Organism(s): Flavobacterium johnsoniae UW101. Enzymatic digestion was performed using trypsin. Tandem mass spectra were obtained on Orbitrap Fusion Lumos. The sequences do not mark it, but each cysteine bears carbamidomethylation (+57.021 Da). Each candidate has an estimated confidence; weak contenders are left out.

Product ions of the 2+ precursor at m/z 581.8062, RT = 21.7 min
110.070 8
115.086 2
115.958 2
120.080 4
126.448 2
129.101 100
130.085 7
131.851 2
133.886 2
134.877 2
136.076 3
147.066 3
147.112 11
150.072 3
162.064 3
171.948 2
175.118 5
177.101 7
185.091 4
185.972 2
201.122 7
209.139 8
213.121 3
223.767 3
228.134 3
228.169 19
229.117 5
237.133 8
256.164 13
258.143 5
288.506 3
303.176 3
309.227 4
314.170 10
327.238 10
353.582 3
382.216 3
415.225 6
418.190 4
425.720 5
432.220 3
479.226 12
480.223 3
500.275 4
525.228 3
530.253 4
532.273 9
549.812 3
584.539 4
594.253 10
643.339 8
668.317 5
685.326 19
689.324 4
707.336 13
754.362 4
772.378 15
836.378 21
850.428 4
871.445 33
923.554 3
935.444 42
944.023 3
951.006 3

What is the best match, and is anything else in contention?
VKVEIDGM[Oxidation]QK
ID confidence: firm

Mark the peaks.
y1 147.112, y4 479.226, y5 594.253, y6 707.336, y7 836.378, y8 935.444, y9 2+ 532.273, b2 228.169, b3 327.238, y1-H2O 129.101, y1-NH3 130.085, y2-NH3 258.143, y4-CH4SO 415.225, y5-CH4SO 530.253, y6-CH4SO 643.339, y6-H2O 689.324, y7-CH4SO 772.378, y8-CH4SO 871.445, y9-CH4SO 2+ 500.275, b3-H2O 309.227, precursor-CH4SO 2+ 549.812

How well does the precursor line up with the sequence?
The m/z calculates to 581.8105, so the error is -7.3 ppm.

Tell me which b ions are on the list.
b2 and b3.

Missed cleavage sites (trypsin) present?
1 skipped, after K2.

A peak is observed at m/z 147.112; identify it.
m/z 147.112, ion y1, the last residue (K), charge 1+.